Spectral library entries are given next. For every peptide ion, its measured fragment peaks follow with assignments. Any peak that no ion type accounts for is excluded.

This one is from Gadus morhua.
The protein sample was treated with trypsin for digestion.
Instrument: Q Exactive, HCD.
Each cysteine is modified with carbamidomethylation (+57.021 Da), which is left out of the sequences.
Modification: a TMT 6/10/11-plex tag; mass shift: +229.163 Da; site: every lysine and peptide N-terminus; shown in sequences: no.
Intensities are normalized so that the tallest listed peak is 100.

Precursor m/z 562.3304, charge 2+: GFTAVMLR
112.087 6 immonium R-NH3
120.081 28 immonium F
158.092 10 y1-NH3
175.119 47 y1
230.170 100 tag ion
271.176 7 y2-NH3
287.191 8 b1
402.217 6 y3-NH3
535.308 9 b3
578.351 4 a4
606.345 38 b4
705.414 37 b5
836.454 17 b6
Confidence in the match: 99%

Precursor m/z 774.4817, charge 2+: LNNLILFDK
120.081 7 immonium F
230.170 100 tag ion
315.259 17 a1
342.177 10 int(NNL)
343.254 30 b1
376.275 80 y1
457.297 18 b2
491.302 18 y2
543.345 10 a3
571.339 42 b3
638.371 27 y3
656.429 24 a4
684.424 52 b4
751.455 41 y4
765.968 16 parent-NH3²⁺
769.513 6 a5
780.481 5 b5-NH3
797.508 54 b5
864.539 22 y5
910.591 25 b6
977.622 9 y6
1057.662 8 b7
1091.660 5 y7
1172.686 19 b8
1205.708 12 y8
Confidence in the match: 99%

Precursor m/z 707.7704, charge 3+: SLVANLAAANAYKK
136.076 7 immonium Y
186.087 9 int(AN)
230.170 100 tag ion
289.207 9 a1
317.201 23 b1
376.275 43 y1
402.291 10 a2
430.285 29 b2
448.801 7 y3²⁺
484.320 11 y4²⁺
501.359 9 a3
529.354 40 b3
541.342 10 y5²⁺
572.396 6 a4
576.860 10 y6²⁺
600.391 30 b4
612.379 11 y7²⁺
647.896 8 y8²⁺
702.096 21 parent-NH3³⁺
714.434 66 b5
733.532 14 y2
761.462 8 y10²⁺
796.977 15 y11²⁺
827.517 23 b6
846.514 9 y12²⁺
896.595 16 y3
898.554 19 b7
967.631 12 y4
969.590 12 b8
1081.675 14 y5
1152.712 18 y6
1223.748 16 y7
1294.788 10 y8
Confidence in the match: 99%

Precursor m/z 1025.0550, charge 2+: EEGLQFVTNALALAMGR
120.081 19 immonium F
175.119 27 y1
215.114 15 y2-NH3
230.170 100 tag ion
232.140 11 y2
331.217 29 a1
346.154 14 y3-NH3
359.212 63 b1
363.181 13 y3
434.218 22 y4
460.260 22 a2
488.255 60 b2
545.277 59 b3
547.302 18 y5
618.339 19 y6
630.366 42 a4
658.361 47 b4
731.423 16 y7
758.423 14 a5
786.419 98 b5
802.461 16 y8
905.493 13 a6
916.503 20 y9
933.487 57 b6
1016.048 24 parent-H2O²⁺
1016.543 39 parent-NH3²⁺
1017.550 61 y10
1032.555 45 b7
1116.618 40 y11
1133.604 11 b8
1247.647 15 b9
1263.686 50 y12
1318.684 21 b10
1374.715 10 y13-NH3
1391.743 39 y13
1431.766 10 b11
1502.804 13 b12
1504.823 13 y14
1561.850 48 y15
1690.892 39 y16
Confidence in the match: 99%